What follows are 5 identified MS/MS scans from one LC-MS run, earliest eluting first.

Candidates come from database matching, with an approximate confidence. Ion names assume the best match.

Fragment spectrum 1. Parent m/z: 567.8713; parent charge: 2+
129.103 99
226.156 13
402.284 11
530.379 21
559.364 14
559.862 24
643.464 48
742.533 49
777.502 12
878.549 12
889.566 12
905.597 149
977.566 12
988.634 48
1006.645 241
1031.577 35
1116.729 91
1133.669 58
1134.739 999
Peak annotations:
- 129.10: y1-H2O
- 402.28: y3
- 530.38: y4
- 559.36: precursor-NH3++
- 643.46: y5
- 742.53: y6
- 889.57: b7
- 905.60: y7
- 988.63: b8
- 1006.65: y8
- 1134.74: precursor
Proposed peptide: KTYVIKRVK (99%)
Error: -0.4 ppm; Cleavages seen: 8 of 8; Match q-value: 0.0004; Protein: Interferon-induced, double-stranded RNA-activated protein kinase (EIF2AK2, P19525); Protein positions: 291-299

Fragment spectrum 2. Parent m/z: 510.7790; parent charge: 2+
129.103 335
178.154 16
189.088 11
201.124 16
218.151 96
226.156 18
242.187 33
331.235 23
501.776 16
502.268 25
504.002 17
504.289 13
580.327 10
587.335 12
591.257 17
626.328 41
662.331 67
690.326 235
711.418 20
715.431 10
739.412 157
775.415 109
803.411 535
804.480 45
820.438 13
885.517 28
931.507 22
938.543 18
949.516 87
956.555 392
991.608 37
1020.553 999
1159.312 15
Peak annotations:
- 189.09: a2
- 201.12: y2-NH3
- 218.15: y2
- 331.24: y3
- 501.78: precursor-H2O++
- 502.27: precursor-NH3++
- 591.26: b5
- 626.33: b6-CH4SO
- 662.33: a6
- 690.33: b6
- 739.41: b7-CH4SO
- 775.42: a7
- 803.41: b7
- 804.48: y7
- 931.51: b8
- 1020.55: precursor
Proposed peptide: SEM[Oxidation]RAVIKA (99%)
Error: +0.1 ppm; Cleavages seen: 5 of 8; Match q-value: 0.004; Protein: Protein polybromo-1 (PBRM1, Q86U86); Protein positions: 1391-1399

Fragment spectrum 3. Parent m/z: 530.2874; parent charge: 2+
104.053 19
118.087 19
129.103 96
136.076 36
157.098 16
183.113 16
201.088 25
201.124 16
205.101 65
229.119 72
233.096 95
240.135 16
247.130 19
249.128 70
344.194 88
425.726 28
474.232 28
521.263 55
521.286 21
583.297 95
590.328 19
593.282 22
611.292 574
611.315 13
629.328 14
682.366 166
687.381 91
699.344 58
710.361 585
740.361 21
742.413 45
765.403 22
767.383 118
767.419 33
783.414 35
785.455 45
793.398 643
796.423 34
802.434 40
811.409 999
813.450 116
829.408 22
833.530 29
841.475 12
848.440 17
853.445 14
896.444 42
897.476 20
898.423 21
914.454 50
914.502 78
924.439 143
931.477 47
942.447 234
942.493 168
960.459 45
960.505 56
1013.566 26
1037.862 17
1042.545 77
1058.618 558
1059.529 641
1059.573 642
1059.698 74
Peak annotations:
- 118.09: y1
- 229.12: y2-H2O
- 240.14: b2-H2O
- 247.13: y2
- 344.19: a3
- 521.29: precursor-H2O++
- 611.32: b5-H2O
- 629.33: b5
- 742.41: b6
- 785.46: a7
- 796.42: b7-NH3
- 802.43: y7
- 813.45: b7
- 914.45: y8-NH3
- 914.50: a8
- 931.48: y8
- 942.49: b8
- 1059.57: precursor
Proposed peptide: KENKELAEV (90%)
Error: -0.5 ppm; Cleavages seen: 6 of 8; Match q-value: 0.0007; Protein: Geminin (GMNN, O75496); Protein positions: 136-144

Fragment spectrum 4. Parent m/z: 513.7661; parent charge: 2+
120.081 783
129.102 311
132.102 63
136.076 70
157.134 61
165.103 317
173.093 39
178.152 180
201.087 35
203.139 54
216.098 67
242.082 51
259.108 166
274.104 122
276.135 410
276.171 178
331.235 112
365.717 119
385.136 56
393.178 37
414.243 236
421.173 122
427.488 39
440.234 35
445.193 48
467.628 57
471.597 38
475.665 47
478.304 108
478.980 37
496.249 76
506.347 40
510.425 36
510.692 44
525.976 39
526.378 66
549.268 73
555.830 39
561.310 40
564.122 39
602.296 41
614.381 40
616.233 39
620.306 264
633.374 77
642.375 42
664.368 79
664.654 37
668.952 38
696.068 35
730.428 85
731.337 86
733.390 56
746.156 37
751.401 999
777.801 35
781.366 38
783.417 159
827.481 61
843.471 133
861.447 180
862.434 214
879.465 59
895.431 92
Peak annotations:
- 120.08: imm F
- 132.10: y1
- 203.14: y2
- 216.10: internal-QS
- 259.11: b2-NH3
- 274.10: internal-SGE
- 276.14: b2
- 276.17: internal-FK
- 331.24: y3
- 421.17: internal-SGEF
- 440.23: y8++
- 478.30: y4
- 664.37: y6
- 733.39: y7-H2O
- 751.40: y7
- 861.45: y8-H2O
- 862.43: y8-NH3
- 879.47: y8
- 895.43: b8
Proposed peptide: FQSGEFKAL (99%)
Error: -0.5 ppm; Cleavages seen: 7 of 8; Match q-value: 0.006; Protein: DNA-directed RNA polymerase, mitochondrial (POLRMT, O00411); Protein positions: 148-156

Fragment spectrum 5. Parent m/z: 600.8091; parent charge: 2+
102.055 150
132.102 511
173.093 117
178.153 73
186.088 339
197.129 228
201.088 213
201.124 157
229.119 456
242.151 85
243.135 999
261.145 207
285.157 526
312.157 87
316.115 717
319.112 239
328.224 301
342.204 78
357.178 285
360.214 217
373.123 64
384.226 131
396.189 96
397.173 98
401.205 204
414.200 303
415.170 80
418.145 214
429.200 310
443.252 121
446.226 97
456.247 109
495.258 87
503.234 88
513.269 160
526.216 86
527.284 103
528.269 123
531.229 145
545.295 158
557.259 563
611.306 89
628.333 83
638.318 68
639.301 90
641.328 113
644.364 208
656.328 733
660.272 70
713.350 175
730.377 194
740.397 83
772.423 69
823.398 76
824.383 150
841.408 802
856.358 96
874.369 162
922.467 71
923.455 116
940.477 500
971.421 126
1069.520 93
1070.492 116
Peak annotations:
- 102.06: imm E
- 132.10: y1
- 173.09: a2
- 186.09: internal-GQ
- 201.09: b2
- 201.12: internal-DL-CO
- 229.12: internal-DL
- 242.15: internal-LQ
- 243.14: y2-H2O
- 261.15: y2
- 285.16: internal-QVG
- 316.12: b3
- 342.20: y3-H2O
- 357.18: internal-DLQ
- 360.21: y3
- 384.23: internal-VGQV
- 401.21: a4
- 414.20: internal-GQVE
- 429.20: b4
- 456.25: internal-DLQV
- 527.28: y5-H2O
- 528.27: y5-NH3
- 545.30: y5
- 557.26: b5
- 628.33: a6
- 638.32: b6-H2O
- 639.30: b6-NH3
- 644.36: y6
- 656.33: b6
- 713.35: b7
- 772.42: y7
- 823.40: b8-H2O
- 824.38: b8-NH3
- 841.41: b8
- 922.47: b9-H2O
- 923.46: b9-NH3
- 940.48: b9
- 1069.52: b10
Proposed peptide: AEDLQVGQVEL (99%)
Error: +0.2 ppm; Cleavages seen: 9 of 10; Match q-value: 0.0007; Protein: Insulin (INS, P01308); Protein positions: 58-68

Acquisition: Sample organism: Homo sapiens. Immunopeptidomics of the human ECN90 beta-cell line, resting or exposed to interferon-alpha, to see how the cytokine changes the HLA class I peptide repertoire. Only interferon-alpha-treated runs are present in this subset, with biological replicates split into odd and even HPLC fractions. The sample: strain: ECN90 beta-cell line; material: pancreatic beta cells; treatment: interferon-alpha; fraction: even HPLC fractions pool. Digestion protocol: none (no protease). Acquisition instrument: Q Exactive HF.